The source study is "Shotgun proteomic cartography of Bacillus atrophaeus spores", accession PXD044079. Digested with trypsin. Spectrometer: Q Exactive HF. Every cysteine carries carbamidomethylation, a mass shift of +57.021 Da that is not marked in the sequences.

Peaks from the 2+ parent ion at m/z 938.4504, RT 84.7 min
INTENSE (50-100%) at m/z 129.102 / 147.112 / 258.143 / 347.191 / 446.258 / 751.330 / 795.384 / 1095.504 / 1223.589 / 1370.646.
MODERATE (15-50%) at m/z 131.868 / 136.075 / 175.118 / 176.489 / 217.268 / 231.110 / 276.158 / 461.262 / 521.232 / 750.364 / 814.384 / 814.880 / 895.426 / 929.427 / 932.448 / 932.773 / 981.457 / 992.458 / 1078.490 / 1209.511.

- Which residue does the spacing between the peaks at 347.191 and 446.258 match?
  A difference of 99.067 is observed; it matches valine (V), residue mass 99.068.

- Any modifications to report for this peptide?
  The answer is no.

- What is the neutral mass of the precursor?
  In daltons, 1874.886, from (m/z − 1.00728) × 2.

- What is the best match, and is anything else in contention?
  FTEGAFKNWGYEVAEK
Probability correct: 0.99

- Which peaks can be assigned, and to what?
  129.102,y1-H2O+
136.075,immonium Y
147.112,y1+
231.110,b2-H2O+
258.143,y2-H2O+
347.191,y3+
446.258,y4+
795.384,y7+
814.384,y14++
814.880,y14++ iso1
895.426,b8+
981.457,y8+
1095.504,y9+
1223.589,y10+

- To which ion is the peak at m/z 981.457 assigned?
  m/z 981.457 is assigned as y8+, that is, the last 8 residues (WGYEVAEK), charge 1+.

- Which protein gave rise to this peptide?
  Isocitrate dehydrogenase [NADP] (BATR1942_12350, A0ABM5M049), residues 227 to 242.